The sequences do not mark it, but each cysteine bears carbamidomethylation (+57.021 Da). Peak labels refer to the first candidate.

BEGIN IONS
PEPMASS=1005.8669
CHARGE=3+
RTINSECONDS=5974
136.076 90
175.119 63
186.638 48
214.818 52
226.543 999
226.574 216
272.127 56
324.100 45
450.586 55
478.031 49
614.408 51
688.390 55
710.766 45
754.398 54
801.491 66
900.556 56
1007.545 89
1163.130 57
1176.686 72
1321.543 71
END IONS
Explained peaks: Y immonium (136.076), y1 (175.119), y6 (688.390), y7 (801.491), y8 (900.556), y10 (1176.686)
Proposed sequence: KKYNEEPSAFAALGFDAYLVILDAITR
Assignment confidence: tentative

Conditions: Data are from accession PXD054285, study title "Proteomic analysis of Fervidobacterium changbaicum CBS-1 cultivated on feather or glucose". organism=Fervidobacterium changbaicum. Bead-beating protein extraction, short SDS-PAGE migration, single band excision, cysteine alkylation, trypsin digestion; Exploris 480 data-dependent acquisition, label-free spectral counting. Digest: trypsin. Instrument used: Orbitrap Exploris 480.